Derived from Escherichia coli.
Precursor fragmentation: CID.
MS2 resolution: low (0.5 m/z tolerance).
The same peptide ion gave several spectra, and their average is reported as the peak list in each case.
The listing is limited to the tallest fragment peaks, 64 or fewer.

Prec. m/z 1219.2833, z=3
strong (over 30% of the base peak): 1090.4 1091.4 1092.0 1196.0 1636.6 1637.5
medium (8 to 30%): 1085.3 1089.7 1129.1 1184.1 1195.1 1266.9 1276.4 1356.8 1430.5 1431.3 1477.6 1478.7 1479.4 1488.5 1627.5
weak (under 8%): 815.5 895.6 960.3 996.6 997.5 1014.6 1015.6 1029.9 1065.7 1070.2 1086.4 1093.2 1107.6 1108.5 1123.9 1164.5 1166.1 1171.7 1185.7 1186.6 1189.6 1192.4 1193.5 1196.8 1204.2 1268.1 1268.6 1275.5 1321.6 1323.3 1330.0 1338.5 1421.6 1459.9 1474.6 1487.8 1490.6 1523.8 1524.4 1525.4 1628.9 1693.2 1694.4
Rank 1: TGILPEADFYC(cam)PIPYEPLHIVTDQALNAEIQK - 90%
Formula: C167H255N39O51S
Calculated mass: 3654.8280 Da
Backbone bonds with an ion: 10 of 31
From protein: Uncharacterized protein YdhS (ydhS, P77148)
Taxon: Escherichia coli
Marked peaks:
| m/z | ion |
|---|---|
| 815.5 | y7 |
| 895.6 | y16^2+ |
| 997.5 | y9-NH3 |
| 1014.6 | y9 |
| 1015.6 | y9 isotope |
| 1085.3 | y28-H2O^3+ |
| 1090.4 | y19^2+ |
| 1129.1 | y29^3+ |
| 1195.1 | y21^2+ |
| 1321.6 | b23^2+ |
| 1356.8 | y23^2+ |
| 1430.5 | y24^2+ |
| 1477.6 | b13 |
| 1478.7 | b13 isotope |
| 1487.8 | y25^2+ |
| 1627.5 | y28-H2O^2+ |
| 1636.6 | y28^2+ |